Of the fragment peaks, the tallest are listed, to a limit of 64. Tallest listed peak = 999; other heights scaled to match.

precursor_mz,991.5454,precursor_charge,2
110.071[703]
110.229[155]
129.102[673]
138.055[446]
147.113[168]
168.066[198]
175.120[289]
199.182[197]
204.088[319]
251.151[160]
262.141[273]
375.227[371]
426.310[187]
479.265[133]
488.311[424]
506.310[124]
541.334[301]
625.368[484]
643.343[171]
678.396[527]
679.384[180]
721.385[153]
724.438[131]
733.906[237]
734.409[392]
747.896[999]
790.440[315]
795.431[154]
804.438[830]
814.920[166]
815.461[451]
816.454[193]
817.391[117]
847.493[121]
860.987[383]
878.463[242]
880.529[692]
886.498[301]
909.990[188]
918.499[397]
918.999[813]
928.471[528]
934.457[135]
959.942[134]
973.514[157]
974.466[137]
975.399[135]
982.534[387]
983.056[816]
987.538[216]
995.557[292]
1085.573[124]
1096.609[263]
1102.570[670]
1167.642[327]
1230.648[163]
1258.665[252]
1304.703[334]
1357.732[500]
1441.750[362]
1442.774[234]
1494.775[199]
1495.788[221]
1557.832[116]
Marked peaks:
- y1 +K, 147.11
- y2 +D, 262.14
- y3 +I, 375.23
- y4 +L, 488.31
- y5 +H, 625.37
- y6 +V, 724.44
- y8 +GV, 880.53
- y9 +N(+0.98), 995.56
- y10 +T, 1096.61
- y11 +A, 1167.64
- y12 +H, 1304.70
- y13 +H, 1441.75
- y13++, 721.39
- y16++ +KAD, 878.46
- b4, 426.31
- b5 +D, 541.33
- b6 +H, 678.40
- b7 +H, 815.46
- b8 +A, 886.50
- b9 +T, 987.54
- b10 +N(+0.98), 1102.57
- b12 +GV, 1258.67
- b13 +V, 1357.73
- b14 +H, 1494.78
- b14++, 747.90
- b15++ +L, 804.44
- b16++ +I, 860.99
- b17++ +D, 918.50
- y1-H2O, 129.10
- b15-H2O++, 795.43
- b17-NH3++, 909.99
- a2, 199.18
- p-H2O++, 982.53
- int HL, 251.15
- int HLID, 479.27
- imm. H, 110.07
- b17++ isotope, 919.00
- b14 isotope, 1495.79
Best hit: LLKADHHATN(+0.98)GVVHLIDK [almost certain, 99%]
Modifications: deamidation on N10; Formula: C88H144N26O26; Theoretical neutral mass: 1981.0745 Da; Precursor mass error: +0.9 ppm; Explained intensity: 70%; Cleavages seen: 14 of 17; Precursor neutral mass: 1981.076 Da; Stretches of unproven order: K3-A4, G11-V12

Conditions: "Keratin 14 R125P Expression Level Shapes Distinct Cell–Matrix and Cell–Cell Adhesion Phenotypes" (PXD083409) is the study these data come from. The origin of the sample is Homo sapiens. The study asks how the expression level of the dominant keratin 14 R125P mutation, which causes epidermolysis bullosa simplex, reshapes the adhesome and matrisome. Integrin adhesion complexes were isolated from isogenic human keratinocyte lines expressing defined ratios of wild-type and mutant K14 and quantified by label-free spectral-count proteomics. Conditions of this sample: material: integrin adhesion complexes from keratinocytes; time: 72 h culture; extract: DTBP-crosslinked integrin adhesion complex isolation, in-gel trypsin digestion. The protein sample was treated with trypsin for digestion. The instrument used was Q Exactive HF.